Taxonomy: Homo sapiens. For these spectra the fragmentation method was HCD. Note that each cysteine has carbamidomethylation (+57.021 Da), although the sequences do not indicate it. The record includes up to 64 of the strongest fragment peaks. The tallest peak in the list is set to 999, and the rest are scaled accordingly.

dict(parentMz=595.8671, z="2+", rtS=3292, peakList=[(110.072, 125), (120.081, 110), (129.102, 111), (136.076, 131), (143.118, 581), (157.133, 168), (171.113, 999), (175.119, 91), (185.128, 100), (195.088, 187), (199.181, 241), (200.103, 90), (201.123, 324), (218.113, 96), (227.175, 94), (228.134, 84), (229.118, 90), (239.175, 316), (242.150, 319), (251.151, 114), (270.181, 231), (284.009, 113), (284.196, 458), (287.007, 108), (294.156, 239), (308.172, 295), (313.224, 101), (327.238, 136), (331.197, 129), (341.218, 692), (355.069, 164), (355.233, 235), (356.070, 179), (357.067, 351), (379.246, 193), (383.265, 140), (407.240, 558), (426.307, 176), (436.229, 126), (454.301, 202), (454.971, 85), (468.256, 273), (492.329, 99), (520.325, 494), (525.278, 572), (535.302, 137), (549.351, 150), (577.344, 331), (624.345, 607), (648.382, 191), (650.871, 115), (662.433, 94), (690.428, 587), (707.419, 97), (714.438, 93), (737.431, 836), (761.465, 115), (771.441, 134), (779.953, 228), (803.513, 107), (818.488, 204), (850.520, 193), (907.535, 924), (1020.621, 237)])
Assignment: VAIGIIVGHIQA (prob. 99%)
Error: +1.1 ppm
Backbone bonds with an ion: 9 of 11
Taxon: Homo sapiens
Residues the ladder does not order: V1-A2, Q11-A12
Annotated peaks: 110.072 is H immonium, 143.118 is a2, 157.133 is internal AI-CO, 171.113 is b2, 185.128 is internal AI, 195.088 is internal GH, 199.181 is internal II-CO, 200.103 is y2-H2O, 218.113 is y2, 227.175 is internal II, 242.150 is internal IQ, 251.151 is internal HI, 270.181 is internal IVG, 284.196 is b3, 294.156 is internal VGH, 308.172 is internal GHI, 313.224 is a4, 331.197 is y3, 341.218 is b4, 355.233 is internal AIGI, 383.265 is internal GIIV, 407.240 is internal IVGH, 426.307 is a5, 436.229 is internal GHIQ, 454.301 is b5, 468.256 is y4, 525.278 is y5, 624.345 is y6, 737.431 is y7, 850.520 is y8, 907.535 is y9, 1020.621 is y10